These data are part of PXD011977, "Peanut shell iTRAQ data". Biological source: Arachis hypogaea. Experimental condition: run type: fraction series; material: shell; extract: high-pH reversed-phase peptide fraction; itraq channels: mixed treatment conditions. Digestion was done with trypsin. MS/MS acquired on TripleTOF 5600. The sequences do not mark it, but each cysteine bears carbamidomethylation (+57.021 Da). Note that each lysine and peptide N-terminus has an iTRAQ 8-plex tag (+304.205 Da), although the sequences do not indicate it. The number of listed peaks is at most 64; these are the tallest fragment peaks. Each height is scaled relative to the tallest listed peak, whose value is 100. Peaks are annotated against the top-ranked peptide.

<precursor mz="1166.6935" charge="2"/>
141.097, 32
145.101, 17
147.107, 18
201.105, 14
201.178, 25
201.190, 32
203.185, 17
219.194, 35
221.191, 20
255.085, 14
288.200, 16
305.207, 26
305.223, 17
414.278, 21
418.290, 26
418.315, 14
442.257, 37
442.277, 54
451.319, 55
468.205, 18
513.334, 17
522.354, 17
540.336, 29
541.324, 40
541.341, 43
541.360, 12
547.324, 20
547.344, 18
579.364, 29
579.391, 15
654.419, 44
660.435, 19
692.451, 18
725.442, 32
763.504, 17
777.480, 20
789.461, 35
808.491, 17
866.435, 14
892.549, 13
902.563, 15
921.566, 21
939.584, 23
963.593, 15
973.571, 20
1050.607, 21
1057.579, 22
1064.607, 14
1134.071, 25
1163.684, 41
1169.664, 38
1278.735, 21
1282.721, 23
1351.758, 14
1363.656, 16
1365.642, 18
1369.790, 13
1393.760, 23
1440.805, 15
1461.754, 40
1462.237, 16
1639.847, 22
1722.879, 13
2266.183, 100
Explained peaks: a1 414.28, b1 442.28, y1 451.32, y2 522.35, b2 541.34, b3 654.42, y4 692.45, y5 763.50, b5-H2O 808.49, y6 892.55, b6-H2O 921.57, b6 939.58, y7 963.59, y8 1050.61, y9 1163.68, b8 1169.66, y10 1278.74, b9 1282.72, b10-H2O 1351.76, b10 1369.79, y11 1393.76, b11 1440.81
Peptide call: HVLATLDDLSAEALGAK [confident, 99%]
Modified residues: only the fixed ones | Elemental formula: C89[13C]14H174N26[15N]2O32 | Calculated monoisotopic mass: 2331.3259 Da | Precursor mass error: +19.9 ppm | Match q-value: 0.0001 | Observed mass: 2331.372 Da | Order taken from the database: A4-L6, L14-G15